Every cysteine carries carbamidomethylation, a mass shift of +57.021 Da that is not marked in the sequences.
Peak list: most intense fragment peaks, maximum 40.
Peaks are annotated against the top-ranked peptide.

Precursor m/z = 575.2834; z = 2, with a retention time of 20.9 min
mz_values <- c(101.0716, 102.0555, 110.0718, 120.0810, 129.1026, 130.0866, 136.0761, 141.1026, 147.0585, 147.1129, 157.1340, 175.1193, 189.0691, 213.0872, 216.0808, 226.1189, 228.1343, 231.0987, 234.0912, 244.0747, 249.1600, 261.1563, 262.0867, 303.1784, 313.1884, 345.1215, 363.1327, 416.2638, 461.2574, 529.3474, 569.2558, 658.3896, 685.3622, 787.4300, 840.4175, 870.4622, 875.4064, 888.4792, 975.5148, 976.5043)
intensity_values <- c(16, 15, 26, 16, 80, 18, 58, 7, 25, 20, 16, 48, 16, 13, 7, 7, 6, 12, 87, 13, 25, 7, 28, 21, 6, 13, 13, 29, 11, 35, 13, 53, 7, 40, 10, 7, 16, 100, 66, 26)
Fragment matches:
mz,ion
175.12,y1 +R
303.18,y2 +Q
416.26,y3 +I
529.35,y4 +I
658.39,y5 +E
787.43,y6 +E
888.48,y7 +T
975.51,y8 +S
262.09,b2 +[Carbamyl]-MS
363.13,b3 +T
870.46,y7-H2O
244.07,b2-H2O
345.12,b3-H2O
147.06,a1
234.09,a2
213.09,int TE-H2O
231.10,int TE
101.07,imm. Q
102.06,imm. E
Potential peptides:
1. [Carbamyl]-MSTEEIIQR - high
Formula: C46H80N14O18S
Calculated monoisotopic mass: 1148.5496 Da
Bonds covered: 8 of 8
Neutral mass: 1148.552 Da

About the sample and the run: The sample originates from Homo sapiens. Sample details: material: peripheral blood mononuclear cells; treatment: inflammatory stimulation plus dexamethasone; extract: cytoplasmic proteins. Protease for the digest: trypsin. The method of fragmentation was HCD.